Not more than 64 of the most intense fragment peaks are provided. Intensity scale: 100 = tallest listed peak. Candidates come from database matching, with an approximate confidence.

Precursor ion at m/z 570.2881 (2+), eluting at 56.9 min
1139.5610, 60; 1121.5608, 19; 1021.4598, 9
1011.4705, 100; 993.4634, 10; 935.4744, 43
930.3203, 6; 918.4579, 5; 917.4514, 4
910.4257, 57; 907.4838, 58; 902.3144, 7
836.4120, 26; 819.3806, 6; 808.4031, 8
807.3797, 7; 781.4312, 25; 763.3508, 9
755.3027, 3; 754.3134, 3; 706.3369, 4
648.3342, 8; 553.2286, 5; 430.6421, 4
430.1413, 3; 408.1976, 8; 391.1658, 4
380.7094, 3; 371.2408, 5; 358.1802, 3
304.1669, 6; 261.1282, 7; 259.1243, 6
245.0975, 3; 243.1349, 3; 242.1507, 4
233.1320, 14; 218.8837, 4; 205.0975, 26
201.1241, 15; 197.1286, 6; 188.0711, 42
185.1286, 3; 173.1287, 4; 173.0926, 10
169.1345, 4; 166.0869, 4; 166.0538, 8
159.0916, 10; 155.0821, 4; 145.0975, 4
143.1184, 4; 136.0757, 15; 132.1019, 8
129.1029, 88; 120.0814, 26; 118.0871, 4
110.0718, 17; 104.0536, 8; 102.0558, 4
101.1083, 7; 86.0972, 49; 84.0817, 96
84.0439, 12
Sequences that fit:
- KTFDRGMVW	99%
Molecular formula: C52H78N14O13S
Monoisotopic mass: 1138.5593 Da
Precursor error: +2.0 ppm
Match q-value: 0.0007
From protein: Succinate dehydrogenase [ubiquinone] flavoprotein subunit, mitochondrial (SDHA, P31040)
Residues: 550-558
Taxon: Homo sapiens
Order not fixed by the main ion series: D4-R5, G6-M7
Fragment annotation: {"84.0817": "Imm-K-NH3", "101.1083": "a1", "104.0536": "Imm-M", "120.0814": "Imm-F", "159.0916": "Imm-W", "205.0975": "y1", "304.1669": "y2", "648.3342": "b5", "763.3508": "y6", "819.3806": "b7-NH3", "836.4120": "b7", "907.4838": "a8", "910.4257": "y7", "917.4514": "b8-H2O", "918.4579": "b8-NH3", "935.4744": "b8", "993.4634": "y8-H2O", "1011.4705": "y8", "1139.5610": "precursor"}

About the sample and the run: The biological material was derived from Homo sapiens. The sample: extract: MHC class I immunoprecipitated peptides. The workflow contained no protease digestion step. Measurements were performed with orbitrap as the instrument.